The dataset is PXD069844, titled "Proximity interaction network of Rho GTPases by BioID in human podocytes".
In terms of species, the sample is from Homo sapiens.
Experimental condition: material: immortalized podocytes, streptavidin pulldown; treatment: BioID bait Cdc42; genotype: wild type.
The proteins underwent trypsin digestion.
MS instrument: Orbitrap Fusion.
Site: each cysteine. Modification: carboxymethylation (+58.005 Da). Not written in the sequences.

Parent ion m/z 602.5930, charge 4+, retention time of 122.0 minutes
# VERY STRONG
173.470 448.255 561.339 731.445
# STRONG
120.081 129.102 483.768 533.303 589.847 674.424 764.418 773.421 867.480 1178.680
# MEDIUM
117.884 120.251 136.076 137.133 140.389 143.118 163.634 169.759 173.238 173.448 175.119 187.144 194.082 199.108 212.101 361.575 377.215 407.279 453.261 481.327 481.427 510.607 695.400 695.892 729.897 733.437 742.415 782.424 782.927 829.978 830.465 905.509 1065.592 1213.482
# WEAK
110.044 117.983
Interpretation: RLCTLALHVLPNSSIGILATTR [very strong]
Chemical formula: C105H183N31O31S; Precursor mass error: +0.5 ppm; Explained intensity: 58%; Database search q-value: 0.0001; From protein: Nucleolar complex protein 3 homolog (NOC3L, Q8WTT2); Protein positions: 629-650; Species: Homo sapiens; Residues whose order the peaks leave open: R1-H8, P11-N12
Explained peaks:
* 175.119 = y1
* 377.215 = y3
* 448.255 = y4
* 483.768 = b8++
* 533.303 = b9++
* 561.339 = y5
* 589.847 = b10++
* 674.424 = y6
* 695.400 = b12++
* 729.897 = b13-H2O++
* 731.445 = y7
* 773.421 = b14-H2O++
* 782.424 = b14++
* 782.927 = b14++ M+1
* 830.465 = b15-NH3++
* 867.480 = b16++
* 1065.592 = b9
* 1178.680 = b10